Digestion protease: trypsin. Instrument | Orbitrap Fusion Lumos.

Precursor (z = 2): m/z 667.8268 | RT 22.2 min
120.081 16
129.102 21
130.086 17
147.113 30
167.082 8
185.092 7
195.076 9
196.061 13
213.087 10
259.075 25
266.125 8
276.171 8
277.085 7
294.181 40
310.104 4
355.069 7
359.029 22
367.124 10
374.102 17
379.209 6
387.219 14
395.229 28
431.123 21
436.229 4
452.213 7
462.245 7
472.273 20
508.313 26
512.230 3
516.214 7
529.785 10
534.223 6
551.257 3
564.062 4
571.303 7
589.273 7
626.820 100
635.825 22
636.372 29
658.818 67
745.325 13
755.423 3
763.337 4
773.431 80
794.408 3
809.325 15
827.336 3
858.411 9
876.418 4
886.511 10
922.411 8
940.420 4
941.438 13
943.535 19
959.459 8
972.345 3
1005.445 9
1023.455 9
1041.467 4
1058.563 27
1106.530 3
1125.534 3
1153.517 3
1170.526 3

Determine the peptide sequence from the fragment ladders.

The precursor m/z of 667.8268 at charge 2+ translates to a neutral mass of 1333.639 Da.

Start at 19.018 (water plus a proton) and follow the y series from the C-terminus:
y1 147.113: +128.095 = K
y2 294.181: +147.068 = F
y3 395.229: +101.048 = T
y4 508.313: +113.084 = L/I
y5 636.372: +128.059 = Q
y6 773.431: +137.059 = H
y7 886.511: +113.080 = L/I
y8 943.535: +57.024 = G
y9 1058.563: +115.028 = D
The whole peptide (MH+) lies 276.08 above the last y ion, matching a gap consistent with E + M(+15.99)

Reading from the N-terminal end, the b series starts at a proton (1.007):
b2 277.085: +276.078 = a gap consistent with E + M(+15.99)
b? 827.336: +550.251 = a stretch of undetermined residues
b? 940.420: +113.084 = L/I
b? 1041.467: +101.047 = T
Last b ion to MH+ minus water: 275.17 = a gap consistent with F + K

Partial sequence: <gap 276.078>DGLHQLTFK. Mass does not tell L from I, so L stands for either.

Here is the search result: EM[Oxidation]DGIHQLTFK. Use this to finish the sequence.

EM[Oxidation] weighs 276.078, for the gap of 276.078.
Its calculated mass is 1333.634 Da, and the precursor gives 1333.639.

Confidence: 0.99
Fragment annotation: {"773.431": "y6", "658.818": "p-18^2", "294.181": "y2", "147.113": "y1", "636.372": "y5", "395.229": "y3", "1058.563": "y9", "508.313": "y4", "259.075": "b2-18", "635.825": "p-64^2", "129.102": "y1-18", "431.123": "b4-18", "472.273": "y8^2", "943.535": "y8", "130.086": "y1-17", "374.102": "b3-18", "120.081": "immonium F", "809.325": "b7-18", "387.219": "y6^2", "886.511": "y7", "529.785": "y9^2", "213.087": "b2-64", "1023.455": "b9-18", "922.411": "b8-18", "276.171": "y2-18", "266.125": "internal HQ", "277.085": "b2", "379.209": "internal IHQ", "436.229": "internal GIHQ", "1041.467": "b9", "876.418": "b8-64", "940.420": "b8", "763.337": "b7-64", "1170.526": "b10-18", "512.230": "b9-18^2", "755.423": "y6-18", "827.336": "b7"}